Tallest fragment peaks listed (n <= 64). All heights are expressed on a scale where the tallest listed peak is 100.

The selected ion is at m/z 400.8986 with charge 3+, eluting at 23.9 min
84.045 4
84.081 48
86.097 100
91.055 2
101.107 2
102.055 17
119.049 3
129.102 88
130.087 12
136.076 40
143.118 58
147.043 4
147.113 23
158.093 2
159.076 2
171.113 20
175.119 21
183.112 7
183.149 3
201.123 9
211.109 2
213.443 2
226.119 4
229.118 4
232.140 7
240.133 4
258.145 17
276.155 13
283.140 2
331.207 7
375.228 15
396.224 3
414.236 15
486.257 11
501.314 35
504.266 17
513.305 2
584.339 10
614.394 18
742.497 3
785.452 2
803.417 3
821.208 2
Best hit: AVKVDAIEVEK (0.99)
Mods: none; Chemical formula: C53H93N13O18; Error: -1.8 ppm; Share of listed intensity explained: 74%; Backbone bonds with an ion: 8 of 10; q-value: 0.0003
What each peak is:
mz,ion
86.097,imm L/I
129.102,y1-H2O
143.118,a2
84.081,imm K-NH3
147.113,y1
171.113,b2
258.145,y2-H2O
504.266,y4
102.055,imm E
414.236,int KVDA
375.228,y3
276.155,y2
130.087,y1-NH3
486.257,y4-H2O
584.339,b6
201.123,int EV-CO
84.045,imm E-H2O
229.118,int EV
803.417,y7
513.305,b5
211.109,int EV-H2O
101.107,imm K

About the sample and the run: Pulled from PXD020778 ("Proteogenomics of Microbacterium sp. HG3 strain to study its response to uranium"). Sample origin: Microbacterium sp. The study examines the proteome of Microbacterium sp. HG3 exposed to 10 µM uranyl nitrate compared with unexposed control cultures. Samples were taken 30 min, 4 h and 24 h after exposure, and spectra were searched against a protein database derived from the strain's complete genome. Experimental condition: strain: HG3. The digesting enzyme was trypsin. What were the spectra measured on? Q Exactive HF.